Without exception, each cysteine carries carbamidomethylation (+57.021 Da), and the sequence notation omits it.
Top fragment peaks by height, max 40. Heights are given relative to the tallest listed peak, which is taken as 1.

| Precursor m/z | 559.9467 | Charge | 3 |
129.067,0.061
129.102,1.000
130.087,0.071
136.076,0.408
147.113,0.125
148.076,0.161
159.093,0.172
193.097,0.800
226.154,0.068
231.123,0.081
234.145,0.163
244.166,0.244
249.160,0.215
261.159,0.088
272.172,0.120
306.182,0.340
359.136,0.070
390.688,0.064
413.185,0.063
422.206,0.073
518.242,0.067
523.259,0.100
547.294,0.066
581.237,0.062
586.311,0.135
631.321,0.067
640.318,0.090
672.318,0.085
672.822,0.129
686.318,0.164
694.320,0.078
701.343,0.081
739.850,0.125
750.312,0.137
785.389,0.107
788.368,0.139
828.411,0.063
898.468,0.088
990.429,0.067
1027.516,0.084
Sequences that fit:
* AKDAAGHELVYTGMSK, probability 0.99
PTMs: none | Elemental formula: C72H116N20O24S | Monoisotopic mass: 1676.8192 Da | Error: -0.6 ppm | Precursor neutral mass: 1676.818 Da | Stretches of unproven order: A1-K2, D3-H7, G13-M14
Peaks accounted for: y1-H2O at 129.10 | Imm-Y at 136.08 | y6 at 686.32 | y2 at 234.15 | y14++ at 739.85 | y1 at 147.11 | y7 at 785.39 | y5 at 523.26 | y8 at 898.47 | y9 at 1027.52 | y4 at 422.21 | y1-NH3 at 130.09 | b8++ at 390.69

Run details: Digestion was done with trypsin. The fragmentation method was HCD, and the measurements were made on Q Exactive.